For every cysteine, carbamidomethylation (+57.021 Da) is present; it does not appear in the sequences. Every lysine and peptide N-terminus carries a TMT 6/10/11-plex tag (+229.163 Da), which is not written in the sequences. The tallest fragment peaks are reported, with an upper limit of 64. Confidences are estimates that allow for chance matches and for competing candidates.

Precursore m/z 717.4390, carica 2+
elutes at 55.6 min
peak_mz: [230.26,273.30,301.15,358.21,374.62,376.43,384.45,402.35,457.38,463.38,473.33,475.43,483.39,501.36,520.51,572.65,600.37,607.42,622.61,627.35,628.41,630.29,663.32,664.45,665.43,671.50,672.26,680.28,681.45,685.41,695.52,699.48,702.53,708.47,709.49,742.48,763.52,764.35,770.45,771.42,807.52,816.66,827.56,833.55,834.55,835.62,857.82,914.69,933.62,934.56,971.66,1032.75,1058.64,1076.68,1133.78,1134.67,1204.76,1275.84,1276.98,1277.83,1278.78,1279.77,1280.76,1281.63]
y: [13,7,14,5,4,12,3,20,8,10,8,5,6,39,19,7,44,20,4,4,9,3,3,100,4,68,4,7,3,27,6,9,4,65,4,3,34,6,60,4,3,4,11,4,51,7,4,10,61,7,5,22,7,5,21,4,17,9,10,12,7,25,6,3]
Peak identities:
* 273.30 = a1
* 301.15 = b1
* 376.43 = y1
* 384.45 = b2-H2O
* 402.35 = b2
* 463.38 = y2
* 473.33 = a3
* 483.39 = b3-H2O
* 501.36 = b3
* 520.51 = y3
* 600.37 = b4
* 607.42 = y4
* 664.45 = y5
* 665.43 = y5 iso1
* 671.50 = b5
* 708.47 = precursor-H2O 2+
* 763.52 = y6
* 764.35 = y6 iso1
* 770.45 = b6
* 771.42 = b6 iso1
* 816.66 = y7-H2O
* 827.56 = b7
* 834.55 = y7
* 835.62 = y7 iso1
* 914.69 = b8
* 933.62 = y8
* 934.56 = y8 iso1
* 971.66 = b9
* 1032.75 = y9
* 1058.64 = b10
* 1133.78 = y10
* 1134.67 = y10 iso1
Possible peptides:
1. ATVVAVGSGSK, 0.99
Mods: only the fixed ones | Monoisotopic mass: 1432.8655 Da | Precursor error: -1.4 ppm | Share of listed intensity explained: 76% | Backbone bonds with an ion: 10 of 10 | Measured neutral mass: 1432.863 Da

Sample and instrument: The sample analysed here came from Homo sapiens. Peptides were generated by digestion with trypsin. Mass spectrometer: Orbitrap Fusion Lumos. Fragmentation method: CID. Fragments were measured at unit resolution, so match them within 0.5 m/z.